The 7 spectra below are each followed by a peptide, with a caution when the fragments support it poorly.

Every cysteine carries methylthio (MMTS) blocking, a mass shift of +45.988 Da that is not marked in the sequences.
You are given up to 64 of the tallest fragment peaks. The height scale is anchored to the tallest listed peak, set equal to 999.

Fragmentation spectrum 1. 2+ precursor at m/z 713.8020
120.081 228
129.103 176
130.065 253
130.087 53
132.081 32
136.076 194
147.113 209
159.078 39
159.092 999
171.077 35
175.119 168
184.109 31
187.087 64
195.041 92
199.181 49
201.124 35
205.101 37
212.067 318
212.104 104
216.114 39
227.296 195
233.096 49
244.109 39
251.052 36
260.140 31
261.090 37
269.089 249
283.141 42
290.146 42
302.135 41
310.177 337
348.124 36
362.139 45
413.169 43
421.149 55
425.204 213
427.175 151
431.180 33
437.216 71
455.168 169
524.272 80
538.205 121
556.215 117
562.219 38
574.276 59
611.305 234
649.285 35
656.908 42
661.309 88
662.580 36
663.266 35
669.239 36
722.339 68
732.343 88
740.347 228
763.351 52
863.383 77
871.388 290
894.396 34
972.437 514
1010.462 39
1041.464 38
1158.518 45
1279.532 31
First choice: N[Ammonia-loss]NGWTMESVDYK
Match confidence: very low, 35%
Competing matches: NN[Ammonia-loss]GWTMESVDYK [very low, 35%]
Peak assignments, assuming the first: 159.092 -> immonium W, 972.437 -> y8, 310.177 -> y2, 212.067 -> b2, 871.388 -> y7, 269.089 -> b3, 611.305 -> y5, 740.347 -> y6, 425.204 -> y3, 147.113 -> y1, 136.076 -> immonium Y, 129.103 -> y1-H2O, 455.168 -> b4, 427.175 -> a4, 538.205 -> b5-H2O, 556.215 -> b5, 195.041 -> b2-NH3, 524.272 -> y4, 722.339 -> y6-H2O, 130.087 -> y1-NH3, 233.096 -> int TM, 362.139 -> int TME, 1158.518 -> y9, 302.135 -> int SVD, 216.114 -> int GW-CO, 244.109 -> int GW, 205.101 -> int TM-CO, 261.090 -> int ME, 348.124 -> int MES, 431.180 -> int ESVD

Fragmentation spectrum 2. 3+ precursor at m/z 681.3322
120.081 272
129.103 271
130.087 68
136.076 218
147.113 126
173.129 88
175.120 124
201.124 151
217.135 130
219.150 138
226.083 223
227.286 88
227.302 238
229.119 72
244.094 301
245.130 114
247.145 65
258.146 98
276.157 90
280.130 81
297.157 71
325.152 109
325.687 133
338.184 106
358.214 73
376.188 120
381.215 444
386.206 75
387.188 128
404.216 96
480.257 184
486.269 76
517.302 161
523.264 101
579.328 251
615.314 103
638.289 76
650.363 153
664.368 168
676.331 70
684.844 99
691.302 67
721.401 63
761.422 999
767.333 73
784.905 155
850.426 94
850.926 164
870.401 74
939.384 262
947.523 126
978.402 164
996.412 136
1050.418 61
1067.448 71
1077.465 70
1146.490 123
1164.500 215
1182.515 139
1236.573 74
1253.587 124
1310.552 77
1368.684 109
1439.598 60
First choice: ENVMTVGGGEVSVPFLQEK, carrying a sodium ion in place of a proton (+21.982 Da) at an undetermined site
Match confidence: high, 90%
Competing matches: none close
Peak assignments: 761.422 -> y6, 381.215 -> y6(2+), 244.094 -> b2, 120.081 -> immonium F, 129.103 -> y1-H2O, 226.083 -> b2-H2O, 1164.500 -> b12-H2O, 664.368 -> y5, 850.926 -> y16(2+) isotope, 978.402 -> b10-H2O, 517.302 -> y4, 784.905 -> y15(2+), 201.124 -> int TV, 1182.515 -> b12, 996.412 -> b10, 217.135 -> int PF-CO, 387.188 -> y3-NH3, 147.113 -> y1, 947.523 -> y8, 245.130 -> int PF, 325.152 -> b3-H2O, 1368.684 -> y13, 615.314 -> int PFLQE, 684.844 -> y13(2+), 258.146 -> y2-H2O, 404.216 -> y3, 850.426 -> y16(2+), 276.157 -> y2, 173.129 -> int TV-CO, 386.206 -> y3-H2O, 358.214 -> int PFL, 676.331 -> y13-NH3(2+), 1077.465 -> b11-H2O, 130.087 -> y1-NH3

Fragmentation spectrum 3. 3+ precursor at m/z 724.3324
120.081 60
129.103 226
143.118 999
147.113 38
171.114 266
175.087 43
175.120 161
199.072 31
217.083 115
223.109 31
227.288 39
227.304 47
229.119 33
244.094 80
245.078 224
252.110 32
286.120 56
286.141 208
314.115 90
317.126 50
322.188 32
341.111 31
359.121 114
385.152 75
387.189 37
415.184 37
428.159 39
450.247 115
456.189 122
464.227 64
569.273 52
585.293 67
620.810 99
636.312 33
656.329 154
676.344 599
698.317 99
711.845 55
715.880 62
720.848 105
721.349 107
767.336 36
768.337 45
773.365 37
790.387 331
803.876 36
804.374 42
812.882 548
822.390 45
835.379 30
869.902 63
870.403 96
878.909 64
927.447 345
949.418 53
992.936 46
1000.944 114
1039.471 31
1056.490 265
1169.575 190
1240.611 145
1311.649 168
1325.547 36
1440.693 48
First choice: GIDENW[Oxidation]EAALEHNPEGFAR
Match confidence: moderate, 75%
Competing matches: none close
Peak assignments: 143.118 -> a2, 676.344 -> y6, 812.882 -> y14-H2O(2+), 927.447 -> y8, 790.387 -> y7, 171.114 -> b2, 1056.490 -> y9, 245.078 -> int DE, 286.141 -> b3, 1169.575 -> y10, 1311.649 -> y12, 175.120 -> y1, 656.329 -> y12(2+), 1240.611 -> y11, 450.247 -> y4, 217.083 -> int DE-CO, 359.121 -> int DEN, 1000.944 -> y17(2+), 721.349 -> y13(2+) isotope, 720.848 -> y13(2+), 620.810 -> y11(2+), 870.403 -> y15-NH3(2+), 244.094 -> int EN, 585.293 -> y10(2+), 464.227 -> y8(2+), 878.909 -> y15(2+), 869.902 -> y15-H2O(2+), 120.081 -> immonium F, 711.845 -> y13-H2O(2+), 317.126 -> int NW[Oxidation], 1440.693 -> y13, 773.365 -> y7-NH3, 387.189 -> a4, 415.184 -> b4, 229.119 -> int ID, 252.110 -> int HN, 1039.471 -> y9-NH3, 341.111 -> int DEN-H2O

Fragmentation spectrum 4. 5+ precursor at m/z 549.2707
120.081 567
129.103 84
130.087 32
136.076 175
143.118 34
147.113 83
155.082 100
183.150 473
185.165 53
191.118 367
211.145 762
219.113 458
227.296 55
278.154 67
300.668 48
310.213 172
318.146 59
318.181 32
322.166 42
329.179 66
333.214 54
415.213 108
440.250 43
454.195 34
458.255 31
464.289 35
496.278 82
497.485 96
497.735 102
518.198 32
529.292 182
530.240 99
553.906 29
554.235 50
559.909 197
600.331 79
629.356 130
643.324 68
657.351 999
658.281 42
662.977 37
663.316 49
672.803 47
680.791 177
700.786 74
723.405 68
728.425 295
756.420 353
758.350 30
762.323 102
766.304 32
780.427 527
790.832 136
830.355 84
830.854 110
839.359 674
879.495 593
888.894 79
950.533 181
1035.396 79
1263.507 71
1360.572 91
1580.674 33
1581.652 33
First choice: M[Oxidation]DPAGASVASAIGGEGEKFAVGNIYSVK via the M+1 peak
Match confidence: moderate, 75%
Competing matches: MDP[Oxidation]AGASVASAIGGEGEKFAVGNIYSVK via the M+1 peak [very low, 15%]
Peak assignments, assuming the first: 879.495 -> y8, 120.081 -> immonium F, 780.427 -> y7, 950.533 -> y9, 136.076 -> immonium Y, 129.103 -> y1-H2O, 147.113 -> y1, 496.278 -> y4, 723.405 -> y6, 333.214 -> y3, 440.250 -> y8(2+), 318.181 -> int FAV, 130.087 -> y1-NH3

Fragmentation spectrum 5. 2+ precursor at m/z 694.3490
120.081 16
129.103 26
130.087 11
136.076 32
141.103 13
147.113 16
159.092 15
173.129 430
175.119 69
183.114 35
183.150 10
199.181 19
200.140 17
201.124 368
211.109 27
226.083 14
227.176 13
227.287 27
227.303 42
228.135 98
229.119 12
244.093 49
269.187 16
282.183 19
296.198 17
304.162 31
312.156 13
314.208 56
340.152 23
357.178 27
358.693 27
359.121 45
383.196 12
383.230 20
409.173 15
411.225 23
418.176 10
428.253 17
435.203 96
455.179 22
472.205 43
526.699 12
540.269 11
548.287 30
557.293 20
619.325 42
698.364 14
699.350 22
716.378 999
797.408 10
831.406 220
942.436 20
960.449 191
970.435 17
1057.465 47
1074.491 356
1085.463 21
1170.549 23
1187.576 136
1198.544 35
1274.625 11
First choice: SLLNEDPAIMER
Match confidence: very high, 99%
Competing matches: none close
Intensity explained: 89%; Termini: one end was not made by the enzyme; Order not shown by the fragments: S1-L2
Peak assignments: 716.378 -> y6, 173.129 -> a2, 201.124 -> b2, 1074.491 -> y9, 831.406 -> y7, 960.449 -> y8, 1187.576 -> y10, 228.135 -> int LN, 435.203 -> y3, 175.119 -> y1, 314.208 -> b3, 244.093 -> int NE, 1057.465 -> y9-NH3, 359.121 -> int NED, 472.205 -> int LNED, 619.325 -> y5, 183.114 -> b2-H2O, 304.162 -> y2, 548.287 -> y4, 358.693 -> y6(2+), 357.178 -> int LNE, 411.225 -> b4-NH3, 1170.549 -> y10-NH3, 699.350 -> y6-NH3, 942.436 -> y8-H2O, 557.293 -> b5, 282.183 -> int PAI, 199.181 -> int LL-CO, 200.140 -> int LN-CO, 296.198 -> b3-H2O, 428.253 -> b4, 698.364 -> y6-H2O, 226.083 -> int NE-H2O, 227.176 -> int LL, 540.269 -> b5-NH3, 418.176 -> y3-NH3

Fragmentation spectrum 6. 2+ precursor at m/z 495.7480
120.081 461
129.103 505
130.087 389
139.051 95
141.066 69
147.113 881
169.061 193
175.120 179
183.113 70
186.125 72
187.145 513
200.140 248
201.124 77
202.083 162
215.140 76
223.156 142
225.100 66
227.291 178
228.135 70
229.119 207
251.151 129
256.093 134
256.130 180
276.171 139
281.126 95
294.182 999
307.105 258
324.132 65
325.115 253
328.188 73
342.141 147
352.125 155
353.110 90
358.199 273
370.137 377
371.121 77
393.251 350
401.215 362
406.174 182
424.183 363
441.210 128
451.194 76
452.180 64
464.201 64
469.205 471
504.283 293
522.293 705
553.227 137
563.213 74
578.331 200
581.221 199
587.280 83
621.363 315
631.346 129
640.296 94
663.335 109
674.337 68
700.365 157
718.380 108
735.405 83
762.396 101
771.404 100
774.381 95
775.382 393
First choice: [Glu->pyro-Glu]-EGSNVEVFK
Match confidence: moderate, 75%
Competing matches: none close
Peak assignments: 294.182 -> y2, 147.113 -> y1, 522.293 -> y4, 129.103 -> y1-H2O, 469.205 -> b5, 120.081 -> immonium F, 130.087 -> y1-NH3, 370.137 -> b4, 393.251 -> y3, 621.363 -> y5, 504.283 -> y4-H2O, 229.119 -> int VE, 581.221 -> b6-NH3, 169.061 -> b2, 202.083 -> int SN, 352.125 -> b4-H2O, 342.141 -> a4, 276.171 -> y2-H2O, 256.093 -> b3, 441.210 -> a5, 718.380 -> y6-NH3, 353.110 -> b4-NH3, 735.405 -> y6, 201.124 -> int VE-CO, 451.194 -> b5-H2O, 328.188 -> int VEV, 141.066 -> a2, 452.180 -> b5-NH3

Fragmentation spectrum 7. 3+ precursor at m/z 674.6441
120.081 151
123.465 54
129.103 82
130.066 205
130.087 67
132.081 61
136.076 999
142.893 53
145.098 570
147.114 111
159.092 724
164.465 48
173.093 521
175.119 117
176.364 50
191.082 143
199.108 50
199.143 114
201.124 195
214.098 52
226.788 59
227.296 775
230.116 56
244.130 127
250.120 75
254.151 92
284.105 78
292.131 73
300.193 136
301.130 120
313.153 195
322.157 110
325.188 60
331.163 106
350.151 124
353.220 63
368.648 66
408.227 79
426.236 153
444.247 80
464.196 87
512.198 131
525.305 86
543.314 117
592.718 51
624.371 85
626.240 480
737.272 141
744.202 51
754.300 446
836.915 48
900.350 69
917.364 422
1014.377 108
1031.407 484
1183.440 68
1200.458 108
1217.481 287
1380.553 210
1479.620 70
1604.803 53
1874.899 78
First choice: TAASIVVYWNYQNSTCR
Match confidence: very high, 99%
Competing matches: none close
Intensity explained: 74%; Termini: one end was not made by the enzyme; Order not shown by the fragments: T1-A2, S14-C16
Peak assignments: 136.076 -> immonium Y, 159.092 -> immonium W, 145.098 -> a2, 173.093 -> b2, 1031.407 -> y8, 626.240 -> y5, 754.300 -> y6, 917.364 -> y7, 1217.481 -> y9, 1380.553 -> y10, 201.124 -> int SI, 313.153 -> b4-H2O, 426.236 -> b5-H2O, 737.272 -> y6-NH3, 300.193 -> int SIV, 512.198 -> y4, 244.130 -> b3, 350.151 -> int YW, 301.130 -> int WN, 543.314 -> b6, 175.119 -> y1, 199.143 -> int VV, 322.157 -> int YW-CO, 1014.377 -> y8-NH3, 1200.458 -> y9-NH3, 331.163 -> b4, 464.196 -> int YWN, 525.305 -> b6-H2O, 624.371 -> b7-H2O, 444.247 -> b5, 292.131 -> int YQ, 1479.620 -> y11, 368.648 -> y6-H2O(2+), 230.116 -> int AAS

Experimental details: The specimen is from Arabidopsis thaliana. Digestion was done with trypsin. Instrument = Orbitrap Exploris 480; fragmentation = HCD.